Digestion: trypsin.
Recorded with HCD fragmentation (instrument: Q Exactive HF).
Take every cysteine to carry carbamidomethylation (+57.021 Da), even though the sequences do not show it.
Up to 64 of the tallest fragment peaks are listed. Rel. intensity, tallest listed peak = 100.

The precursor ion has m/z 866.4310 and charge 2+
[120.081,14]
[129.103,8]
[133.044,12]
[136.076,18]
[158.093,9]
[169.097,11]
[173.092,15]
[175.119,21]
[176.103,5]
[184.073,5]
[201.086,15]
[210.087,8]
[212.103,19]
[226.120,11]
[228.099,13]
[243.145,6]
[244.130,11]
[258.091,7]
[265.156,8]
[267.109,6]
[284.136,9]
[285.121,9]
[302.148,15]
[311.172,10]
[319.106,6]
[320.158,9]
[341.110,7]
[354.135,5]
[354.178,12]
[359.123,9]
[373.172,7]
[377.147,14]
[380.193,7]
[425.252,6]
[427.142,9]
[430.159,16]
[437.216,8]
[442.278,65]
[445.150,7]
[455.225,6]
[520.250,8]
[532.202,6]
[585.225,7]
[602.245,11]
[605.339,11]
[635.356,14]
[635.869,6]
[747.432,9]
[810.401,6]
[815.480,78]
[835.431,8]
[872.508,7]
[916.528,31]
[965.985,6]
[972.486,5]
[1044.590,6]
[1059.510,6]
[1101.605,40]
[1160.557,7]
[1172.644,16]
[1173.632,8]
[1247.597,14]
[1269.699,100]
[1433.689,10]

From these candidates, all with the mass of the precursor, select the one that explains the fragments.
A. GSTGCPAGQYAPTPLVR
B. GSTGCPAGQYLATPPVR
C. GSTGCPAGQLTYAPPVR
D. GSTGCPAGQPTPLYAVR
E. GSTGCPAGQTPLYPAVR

Candidate E, GSTGCPAGQTPLYPAVR.

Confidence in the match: secure
Peak labels:
133.044: imm. C(cam)
136.076: imm. Y
158.093: y1-NH3
169.097: int PA
175.119: y1
226.120: int PAG
228.099: b3-H2O
258.091: int CP
285.121: b4-H2O
319.106: int TGC
354.178: int PAGQ
425.252: y4-NH3
442.278: y4
445.150: b5-H2O
455.225: int PAGQT
605.339: y5
635.356: y12++
815.480: y7
916.528: y8
1044.590: y9
1101.605: y10
1172.644: y11
1269.699: y12